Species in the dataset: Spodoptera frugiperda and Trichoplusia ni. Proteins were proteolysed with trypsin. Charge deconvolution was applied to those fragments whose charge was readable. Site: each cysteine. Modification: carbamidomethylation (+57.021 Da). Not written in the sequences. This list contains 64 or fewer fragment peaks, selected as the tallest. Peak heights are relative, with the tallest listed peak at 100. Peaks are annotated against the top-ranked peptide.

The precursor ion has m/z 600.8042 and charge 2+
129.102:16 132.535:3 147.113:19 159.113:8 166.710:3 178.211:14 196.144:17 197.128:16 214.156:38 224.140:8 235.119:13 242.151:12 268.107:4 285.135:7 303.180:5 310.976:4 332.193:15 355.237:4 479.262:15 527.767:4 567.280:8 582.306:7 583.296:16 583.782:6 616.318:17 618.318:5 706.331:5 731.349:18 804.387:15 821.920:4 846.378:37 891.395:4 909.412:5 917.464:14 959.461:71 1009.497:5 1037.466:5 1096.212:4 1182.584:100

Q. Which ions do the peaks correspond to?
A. [(147.11, "y1 +K"), (332.19, "y3 +GQ"), (479.26, "y4 +F"), (616.32, "y5 +H"), (731.35, "y6 +D"), (846.38, "y7 +D"), (959.46, "y8 +L"), (242.15, "b2 +QL"), (355.24, "b3 +L"), (129.10, "y1-H2O"), (527.77, "y9-H2O^2"), (224.14, "b2-H2O"), (567.28, "b5-H2O"), (909.41, "b8-NH3"), (1037.47, "b9-NH3"), (214.16, "a2"), (285.14, "int. HF")]

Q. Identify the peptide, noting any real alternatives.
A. QLLDDHFGQK
Assignment confidence: 99%
Alternatives: nothing close

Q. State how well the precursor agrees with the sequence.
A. The calculated m/z comes out at 600.8040, for an error of +0.3 ppm.

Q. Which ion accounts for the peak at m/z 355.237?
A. m/z 355.237 is labelled b3, which refers to the first 3 residues (QLL), charge 1+.